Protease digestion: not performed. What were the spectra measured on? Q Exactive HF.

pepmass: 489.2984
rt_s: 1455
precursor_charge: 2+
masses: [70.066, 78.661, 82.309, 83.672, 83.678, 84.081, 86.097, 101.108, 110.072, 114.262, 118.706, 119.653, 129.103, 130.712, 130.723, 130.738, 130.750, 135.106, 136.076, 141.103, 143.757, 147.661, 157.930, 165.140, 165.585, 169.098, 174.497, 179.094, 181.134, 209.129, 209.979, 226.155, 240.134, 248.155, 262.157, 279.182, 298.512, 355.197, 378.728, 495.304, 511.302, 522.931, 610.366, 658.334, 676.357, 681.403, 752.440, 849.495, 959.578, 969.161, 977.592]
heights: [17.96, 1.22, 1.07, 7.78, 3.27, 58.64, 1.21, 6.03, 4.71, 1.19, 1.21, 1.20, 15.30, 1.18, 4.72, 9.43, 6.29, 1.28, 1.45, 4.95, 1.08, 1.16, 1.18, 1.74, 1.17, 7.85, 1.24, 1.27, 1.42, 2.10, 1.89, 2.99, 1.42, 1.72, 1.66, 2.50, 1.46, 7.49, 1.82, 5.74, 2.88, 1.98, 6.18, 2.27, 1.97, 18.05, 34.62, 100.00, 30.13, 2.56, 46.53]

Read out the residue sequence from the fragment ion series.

In neutral form, the 2+ precursor at m/z 489.2984 has a mass of 976.582 Da.

The y series is read from the C-terminus and starts from water plus a proton (19.018):
y(n) 355.197: +336.179 = a gap (residues unknown)
y(n) 511.302: +156.105 = R
y(n) 610.366: +99.064 = V
y(n) 681.403: +71.037 = A
y(n) 752.440: +71.037 = A
y(n) 849.495: +97.055 = P
MH+ exceeds the last y ion by 128.09, corresponding to K

Result: KPAAVR(336.179 Da), incomplete where a mass is shown.

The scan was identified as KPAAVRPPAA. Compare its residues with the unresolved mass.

PPAA accounts for the 336.179 gap (calc. 336.180).
Whole peptide: calculated 976.582 Da, measured 976.582.

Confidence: 0.99
Fragment matches:
70.066 → Imm-P
84.081 → Imm-K-NH3
101.108 → a1
141.103 → internal-PA-CO
169.098 → internal-PA
209.129 → b2-NH3
226.155 → b2
240.134 → y3-H2O
279.182 → b3-H2O
355.197 → y4
495.304 → internal-PAAVR
511.302 → y5
610.366 → y6
681.403 → y7
752.440 → y8
849.495 → y9
977.592 → parent